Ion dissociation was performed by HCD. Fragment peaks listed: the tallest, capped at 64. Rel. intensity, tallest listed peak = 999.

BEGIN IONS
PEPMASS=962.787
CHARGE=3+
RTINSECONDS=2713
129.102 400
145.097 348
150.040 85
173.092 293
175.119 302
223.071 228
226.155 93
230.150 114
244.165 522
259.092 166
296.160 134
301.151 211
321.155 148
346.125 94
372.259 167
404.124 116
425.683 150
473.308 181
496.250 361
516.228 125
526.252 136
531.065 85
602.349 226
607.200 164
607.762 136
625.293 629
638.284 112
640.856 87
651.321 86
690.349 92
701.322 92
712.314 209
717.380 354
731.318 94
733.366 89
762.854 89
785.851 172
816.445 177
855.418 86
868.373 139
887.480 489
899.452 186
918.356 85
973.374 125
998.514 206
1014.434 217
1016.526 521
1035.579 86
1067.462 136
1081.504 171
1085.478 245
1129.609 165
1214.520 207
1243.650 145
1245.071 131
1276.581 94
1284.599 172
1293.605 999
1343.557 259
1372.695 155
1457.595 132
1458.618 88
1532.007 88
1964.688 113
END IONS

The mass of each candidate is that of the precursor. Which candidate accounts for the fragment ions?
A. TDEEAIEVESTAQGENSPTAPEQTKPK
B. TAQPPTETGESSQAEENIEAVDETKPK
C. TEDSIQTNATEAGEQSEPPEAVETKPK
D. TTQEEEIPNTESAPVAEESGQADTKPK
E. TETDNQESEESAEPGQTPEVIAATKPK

B, sequence TAQPPTETGESSQAEENIEAVDETKPK. Matched b and y ions: 4 for A, 16 for B, 5 for C, 3 for D and 3 for E.

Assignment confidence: confident
Peak labels:
y24++ 1293.605
y2+ 244.165
y9+ 1016.526
y8+ 887.480
y1-H2O+ 129.102
y6+ 717.380
a2+ 145.097
b2+ 173.092
y5+ 602.349
b3+ 301.151
y9-H2O+ 998.514
y4+ 473.308
y7+ 816.445
y24-H2O++ 1284.599
y20++ 1081.504
y3+ 372.259
int. EE 259.092
y10+ 1129.609
y12+ 1372.695
y11+ 1243.650
int. PPTET 526.252
int. PPT 296.160
y23++ 1245.071
int. TK 230.150
int. DET 346.125
y2-H2O+ 226.155